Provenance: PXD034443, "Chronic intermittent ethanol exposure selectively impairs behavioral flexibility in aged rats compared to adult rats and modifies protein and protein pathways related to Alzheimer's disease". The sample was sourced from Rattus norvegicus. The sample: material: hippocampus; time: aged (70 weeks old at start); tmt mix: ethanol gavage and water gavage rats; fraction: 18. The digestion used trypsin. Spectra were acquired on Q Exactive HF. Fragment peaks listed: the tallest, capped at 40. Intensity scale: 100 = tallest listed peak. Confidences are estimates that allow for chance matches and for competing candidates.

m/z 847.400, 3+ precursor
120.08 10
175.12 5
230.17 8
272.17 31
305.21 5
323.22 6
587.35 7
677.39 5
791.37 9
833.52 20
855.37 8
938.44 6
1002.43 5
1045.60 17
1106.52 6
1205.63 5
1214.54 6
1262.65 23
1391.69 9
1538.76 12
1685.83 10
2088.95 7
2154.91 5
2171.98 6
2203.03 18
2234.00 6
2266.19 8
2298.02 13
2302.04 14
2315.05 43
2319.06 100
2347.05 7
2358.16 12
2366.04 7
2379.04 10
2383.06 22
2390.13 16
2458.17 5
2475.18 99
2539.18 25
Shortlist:
* (+304.21)-M(+15.99)C(+57.02)NEFFEGC(+57.02)PDK(+304.21)EPR 99%
Modifications: a TMTpro tag on the N-terminus, oxidation on M1, carbamidomethylation on C2, carbamidomethylation on C9 and a TMTpro tag on K12
Formula: C96[13C]14H168N24[15N]4O34S3
Backbone bonds with an ion: 10 of 14
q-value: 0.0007
Taxon: Rattus norvegicus
Peptide ends: one end was not made by the enzyme
Fragment ions:
120.08 10 immonium F
175.12 5 y1
230.17 8 ?
272.17 31 y2
305.21 5 whole tag
323.22 6 ?
587.35 7 ?
677.39 5 ?
791.37 9 b4-CH4SO
833.52 20 y4
855.37 8 b4
938.44 6 b5-CH4SO
1002.43 5 b5
1045.60 17 y6
1106.52 6 ?
1205.63 5 y7
1214.54 6 b7-CH4SO
1262.65 23 y8
1391.69 9 y9
1538.76 12 y10
1685.83 10 y11
2088.95 7 y14
2154.91 5 ?
2171.98 6 ?
2203.03 18 ?
2234.00 6 ?
2266.19 8 ?
2298.02 13 ?
2302.04 14 ?
2315.05 43 ?
2319.06 100 ?
2347.05 7 ?
2358.16 12 ?
2366.04 7 ?
2379.04 10 ?
2383.06 22 ?
2390.13 16 ?
2458.17 5 ?
2475.18 99 ?
2539.18 25 ?